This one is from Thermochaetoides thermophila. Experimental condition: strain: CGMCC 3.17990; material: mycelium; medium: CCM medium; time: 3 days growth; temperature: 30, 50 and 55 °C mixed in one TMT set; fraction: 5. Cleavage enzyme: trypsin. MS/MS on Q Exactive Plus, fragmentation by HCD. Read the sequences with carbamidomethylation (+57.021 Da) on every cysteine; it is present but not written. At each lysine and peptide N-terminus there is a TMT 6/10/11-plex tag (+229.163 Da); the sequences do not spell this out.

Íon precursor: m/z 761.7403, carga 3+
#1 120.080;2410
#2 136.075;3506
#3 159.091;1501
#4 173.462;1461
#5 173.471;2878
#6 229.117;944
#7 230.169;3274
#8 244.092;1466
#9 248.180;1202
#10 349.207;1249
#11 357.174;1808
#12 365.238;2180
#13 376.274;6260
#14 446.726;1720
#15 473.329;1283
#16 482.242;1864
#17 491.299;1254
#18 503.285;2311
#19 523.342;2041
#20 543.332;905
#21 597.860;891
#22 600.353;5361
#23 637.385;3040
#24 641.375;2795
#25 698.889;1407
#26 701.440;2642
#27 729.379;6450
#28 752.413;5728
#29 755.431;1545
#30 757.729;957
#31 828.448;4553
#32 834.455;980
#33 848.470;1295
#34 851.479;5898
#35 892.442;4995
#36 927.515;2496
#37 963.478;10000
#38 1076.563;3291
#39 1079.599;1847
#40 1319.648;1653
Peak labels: 376.27 y1 +K, 523.34 y2 +F, 637.39 y3 +N, 752.41 y4 +D, 851.48 y5 +V, 1079.60 y7 +DI, 503.29 b2 +CL, 729.38 b4 +PE, 892.44 b5 +Y, 963.48 b6 +A, 1076.56 b7 +L, 1319.65 b9 +QD, 834.46 y5-NH3, 229.12 int DI, 244.09 int QD, 357.17 int LQD, 120.08 Imm-F, 136.08 Imm-Y, 230.17 whole tag
Suggested sequence: CLPEYALQDIVDNFK, probability 0.99
Elemental formula: C98[13C]8H165N21[15N]2O30S | Monoisotopic mass: 2282.2023 Da | Intensity explained: 62% | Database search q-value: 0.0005 | Source protein: Putative ubiquitin fusion degradation protein (CTHT_0001560, G0RZ35) | Protein positions: 653-667 | Order not fixed by the main ion series: C1-L2, P3-E4